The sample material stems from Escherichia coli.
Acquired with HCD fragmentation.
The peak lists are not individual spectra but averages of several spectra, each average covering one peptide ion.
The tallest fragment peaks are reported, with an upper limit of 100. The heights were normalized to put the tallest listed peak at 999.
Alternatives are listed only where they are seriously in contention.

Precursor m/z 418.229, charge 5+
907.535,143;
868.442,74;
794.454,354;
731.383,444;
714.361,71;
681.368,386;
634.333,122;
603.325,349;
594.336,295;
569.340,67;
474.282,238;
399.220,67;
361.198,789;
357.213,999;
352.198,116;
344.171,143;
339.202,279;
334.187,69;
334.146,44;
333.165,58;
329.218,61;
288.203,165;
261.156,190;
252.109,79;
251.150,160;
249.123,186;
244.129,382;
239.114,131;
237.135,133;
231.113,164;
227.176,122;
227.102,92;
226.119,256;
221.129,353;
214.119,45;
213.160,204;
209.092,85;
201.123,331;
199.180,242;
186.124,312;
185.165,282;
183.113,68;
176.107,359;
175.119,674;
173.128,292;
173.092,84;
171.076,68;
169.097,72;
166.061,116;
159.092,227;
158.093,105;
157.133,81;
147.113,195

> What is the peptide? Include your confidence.
KDILNVHTAINHQEIWR
Est. probability: 0.99

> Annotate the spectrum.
{"175.119": "y1", "361.198": "y2", "474.282": "y3", "603.325": "y4", "731.383": "y5", "868.442": "y6", "634.333": "y10^2+", "244.129": "b2", "357.213": "b3", "158.093": "y1-NH3", "344.171": "y2-NH3", "714.361": "y5-NH3", "226.119": "b2-H2O", "227.102": "b2-NH3", "339.202": "b3-H2O", "329.218": "a3", "173.092": "TA internal", "186.124": "NV-CO internal", "199.180": "IL-CO internal", "214.119": "NV internal", "227.176": "IL internal", "237.135": "VH internal", "239.114": "HT internal", "252.109": "NH internal", "159.092": "imm(W)"}

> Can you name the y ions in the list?
y1, y2, y3, y4, y5, y6 and y10.

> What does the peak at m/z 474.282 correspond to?
The m/z 474.282 peak is y3, meaning the last 3 residues (IWR), charge 1+.